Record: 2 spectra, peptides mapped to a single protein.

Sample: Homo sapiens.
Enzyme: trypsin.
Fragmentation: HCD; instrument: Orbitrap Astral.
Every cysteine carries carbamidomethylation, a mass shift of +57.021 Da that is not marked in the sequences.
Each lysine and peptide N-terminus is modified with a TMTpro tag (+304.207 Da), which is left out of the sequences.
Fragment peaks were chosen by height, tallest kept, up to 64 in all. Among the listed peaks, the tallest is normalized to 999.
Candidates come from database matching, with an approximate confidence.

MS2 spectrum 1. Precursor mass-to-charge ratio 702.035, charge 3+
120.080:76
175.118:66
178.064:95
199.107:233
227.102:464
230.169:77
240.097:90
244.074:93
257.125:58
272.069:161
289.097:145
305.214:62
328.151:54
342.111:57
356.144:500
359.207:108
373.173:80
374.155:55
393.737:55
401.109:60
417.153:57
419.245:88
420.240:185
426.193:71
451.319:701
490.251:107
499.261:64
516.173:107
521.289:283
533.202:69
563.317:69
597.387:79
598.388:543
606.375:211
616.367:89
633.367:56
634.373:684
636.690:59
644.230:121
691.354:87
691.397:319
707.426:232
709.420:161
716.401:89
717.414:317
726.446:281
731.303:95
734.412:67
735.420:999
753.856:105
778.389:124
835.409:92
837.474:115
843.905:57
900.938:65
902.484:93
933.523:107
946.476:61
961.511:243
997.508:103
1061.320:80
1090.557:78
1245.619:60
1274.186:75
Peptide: DTLTPEECQQFK
Probability correct: 0.99
Alternative assignments: none found
Peaks accounted for: immonium F = 120.08, int. TP = 199.11, int. PE = 227.10, int. QQ = 257.13, int. CQ = 289.10, tag ion = 305.21, int. TPE = 328.15, int. PEE = 356.14, int. CQQ = 417.15, y4-NH3^2+ = 419.25, b1 = 420.24, y1 = 451.32, y5-NH3^2+ = 499.26, int. PEEC = 516.17, b2 = 521.29, y2 = 598.39, a3 = 606.38, b3-H2O = 616.37, b3 = 634.37, int. PEECQ = 644.23, a4 = 707.43, y3-NH3 = 709.42, b4-H2O = 717.41, y3 = 726.45, b4 = 735.42, y4-NH3 = 837.47, a6 = 933.52, b6 = 961.51, y5-NH3 = 997.51, b7 = 1090.56

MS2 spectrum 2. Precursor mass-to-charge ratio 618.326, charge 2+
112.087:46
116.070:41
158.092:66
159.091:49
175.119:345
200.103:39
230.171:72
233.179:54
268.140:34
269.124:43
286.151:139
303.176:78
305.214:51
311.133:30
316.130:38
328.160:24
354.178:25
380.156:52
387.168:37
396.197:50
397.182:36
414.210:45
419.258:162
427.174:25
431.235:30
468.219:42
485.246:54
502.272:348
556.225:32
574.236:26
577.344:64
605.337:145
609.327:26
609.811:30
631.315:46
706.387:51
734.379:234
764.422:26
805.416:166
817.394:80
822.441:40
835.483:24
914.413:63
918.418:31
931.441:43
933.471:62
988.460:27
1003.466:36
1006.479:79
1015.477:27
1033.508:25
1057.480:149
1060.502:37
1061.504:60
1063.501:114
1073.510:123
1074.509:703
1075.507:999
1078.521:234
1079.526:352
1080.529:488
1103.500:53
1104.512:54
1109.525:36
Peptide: NWEAQQR
Probability correct: 0.99
Alternative assignments: none found
Peaks accounted for: immonium R-NH3 = 112.09, y1-NH3 = 158.09, immonium W = 159.09, y1 = 175.12, y2-NH3 = 286.15, y2 = 303.18, tag ion = 305.21, int. AQQ = 328.16, int. WEA = 387.17, y3-NH3 = 414.21, b1 = 419.26, y3 = 431.24, y4-NH3 = 485.25, y4 = 502.27, a2 = 577.34, b2 = 605.34, precursor-H2O^2+ = 609.33, precursor-NH3^2+ = 609.81, y5 = 631.32, a3 = 706.39, b3 = 734.38, b4 = 805.42, y6 = 817.39, b5 = 933.47

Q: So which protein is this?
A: Septin-7 (SEPTIN7, Q16181).

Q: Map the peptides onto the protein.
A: DTLTPEECQQFK (197-208), NWEAQQR (410-416).

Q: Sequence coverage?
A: The protein has 437 residues and they cover 19 of them (4%).